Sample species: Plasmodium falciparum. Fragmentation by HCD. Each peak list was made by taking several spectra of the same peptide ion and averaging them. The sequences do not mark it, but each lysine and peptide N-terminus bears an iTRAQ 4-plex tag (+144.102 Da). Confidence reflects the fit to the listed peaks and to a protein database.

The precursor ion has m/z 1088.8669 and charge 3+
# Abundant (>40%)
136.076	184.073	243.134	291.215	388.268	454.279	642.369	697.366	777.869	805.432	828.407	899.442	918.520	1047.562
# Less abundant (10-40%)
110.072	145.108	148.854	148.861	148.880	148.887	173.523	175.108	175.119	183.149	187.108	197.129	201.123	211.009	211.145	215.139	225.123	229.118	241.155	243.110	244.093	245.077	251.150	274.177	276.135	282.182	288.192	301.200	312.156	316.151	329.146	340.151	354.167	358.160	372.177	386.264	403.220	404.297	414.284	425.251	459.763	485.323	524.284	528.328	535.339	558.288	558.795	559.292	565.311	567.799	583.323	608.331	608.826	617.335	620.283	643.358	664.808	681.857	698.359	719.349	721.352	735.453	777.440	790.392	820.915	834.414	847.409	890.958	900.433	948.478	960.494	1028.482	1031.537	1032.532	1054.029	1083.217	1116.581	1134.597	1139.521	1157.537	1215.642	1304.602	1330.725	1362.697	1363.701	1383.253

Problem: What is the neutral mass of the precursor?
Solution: 3263.579 Da, found by subtracting 1.00728 from the m/z and multiplying the difference by 3.

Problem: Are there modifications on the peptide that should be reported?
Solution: No.

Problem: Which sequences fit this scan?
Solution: GVINNYLESVELEIDEFQEAMNEYK
ID confidence: confident, 99%
Close rivals: none

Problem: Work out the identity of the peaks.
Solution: [(291.215, "y1"), (454.279, "y2"), (805.432, "b6"), (697.366, "y4"), (1047.562, "b8"), (642.369, "b5"), (918.520, "b7"), (899.442, "y6"), (828.407, "y5"), (136.076, "imm. Y"), (1116.581, "b9-H2O"), (900.433, "y6+i"), (583.323, "y3"), (358.160, "int EID"), (1028.482, "y7"), (1363.701, "b11+i"), (414.284, "b3"), (1215.642, "b10-H2O"), (1362.697, "b11"), (301.200, "b2"), (1134.597, "b9"), (565.311, "y3-H2O"), (329.146, "int QEA"), (777.440, "a6"), (698.359, "y4+i"), (145.108, "whole tag"), (1139.521, "y8-NH3"), (372.177, "int ELE"), (528.328, "b4"), (316.151, "int ESV"), (340.151, "int EID-H2O"), (354.167, "int ELE-H2O")]

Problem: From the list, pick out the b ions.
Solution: b2, b3, b4, b5, b6, b7, b8, b9 and b11.

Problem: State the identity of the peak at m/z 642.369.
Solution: The ion b5 gives the peak at m/z 642.369; it corresponds to the first 5 residues (GVINN), charge 1+.

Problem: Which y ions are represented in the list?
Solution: y1, y2, y3, y4, y5, y6 and y7.